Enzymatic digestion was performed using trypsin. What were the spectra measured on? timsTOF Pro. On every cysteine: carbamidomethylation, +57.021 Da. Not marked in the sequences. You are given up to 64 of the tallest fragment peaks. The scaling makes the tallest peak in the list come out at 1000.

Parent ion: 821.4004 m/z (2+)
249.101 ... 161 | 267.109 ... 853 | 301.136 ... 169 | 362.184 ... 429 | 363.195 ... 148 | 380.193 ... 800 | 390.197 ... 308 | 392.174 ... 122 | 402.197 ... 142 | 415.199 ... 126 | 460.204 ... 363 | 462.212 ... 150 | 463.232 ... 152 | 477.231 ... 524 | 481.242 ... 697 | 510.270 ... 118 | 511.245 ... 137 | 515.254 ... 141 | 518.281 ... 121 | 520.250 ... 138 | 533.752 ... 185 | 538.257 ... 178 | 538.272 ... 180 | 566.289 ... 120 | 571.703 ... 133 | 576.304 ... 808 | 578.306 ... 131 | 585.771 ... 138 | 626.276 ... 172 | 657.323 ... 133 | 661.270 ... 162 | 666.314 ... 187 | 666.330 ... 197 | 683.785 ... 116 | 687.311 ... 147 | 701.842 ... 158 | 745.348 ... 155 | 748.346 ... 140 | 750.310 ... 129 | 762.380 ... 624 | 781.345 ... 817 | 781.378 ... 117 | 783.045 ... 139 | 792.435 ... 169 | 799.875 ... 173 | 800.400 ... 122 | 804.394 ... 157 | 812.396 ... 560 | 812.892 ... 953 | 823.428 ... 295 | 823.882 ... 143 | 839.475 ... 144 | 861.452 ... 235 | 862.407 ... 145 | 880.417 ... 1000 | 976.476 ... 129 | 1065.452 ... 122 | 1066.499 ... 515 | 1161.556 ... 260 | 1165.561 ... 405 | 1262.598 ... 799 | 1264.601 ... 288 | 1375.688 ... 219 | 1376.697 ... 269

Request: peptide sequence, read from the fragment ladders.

The uncharged mass of the precursor at m/z 821.4004 (2+) is 1640.786 Da.

y ions, from the C-terminus, starting at water plus a proton (19.018):
y ion 390.197: +371.179 = residues not identified by this step
y ion 477.231: +87.034 = S
y ion 576.304: +99.073 = V
y ion 762.380: +186.076 = W
y ion 861.452: +99.072 = V
y ion 976.476: +115.024 = D
y ion 1161.556: +185.080 = perhaps A + N, or G + Q (order unknown)
y ion 1262.598: +101.042 = T
y ion 1375.688: +113.090 = L/I
From the final y ion to the whole peptide (MH+): 266.11 = perhaps E + H (order unknown)

b ions: N-terminus first, starting mass one proton (1.007):
b2 267.109: +266.102 = perhaps E + H (order unknown)
b3 380.193: +113.084 = L/I
b4 481.242: +101.049 = T
b5 538.257: +57.015 = G
b7 781.345: +243.088 = perhaps D + Q, or E + N, or G + W (order unknown)
b8 880.417: +99.072 = V
b9 1066.499: +186.082 = W
b10 1165.561: +99.062 = V

The complement of y 976.476 lies 128.07 from b 538.257: Q

These steps get as far as [266.102]LTGQDVWVS[371.179], leaving the gaps open. Each L may be isoleucine.

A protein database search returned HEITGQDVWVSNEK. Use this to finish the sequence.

266.102 = HE (calculated 266.102)
371.179 = NEK (calculated 371.180)
Its calculated mass is 1640.779 Da, and the precursor gives 1640.786.

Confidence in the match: 0.99
Peak assignments: 390.197 [y3], 477.231 [y4], 576.304 [y5], 762.380 [y6], 861.452 [y7], 976.476 [y8], 1161.556 [y10], 1262.598 [y11], 1375.688 [y12], 267.109 [b2], 380.193 [b3], 481.242 [b4], 538.257 [b5], 781.345 [b7], 880.417 [b8], 1066.499 [b9], 533.752 [b9²⁺], 1165.561 [b10], 748.346 [b13²⁺], 460.204 [y4-NH3], 745.348 [y6-NH3], 249.101 [b2-H2O], 362.184 [b3-H2O], 463.232 [b4-H2O], 520.250 [b5-H2O], 862.407 [b8-H2O], 510.270 [a5], 812.396 [p-H2O²⁺], 812.892 [p-NH3²⁺], 1376.697 [y12 13C]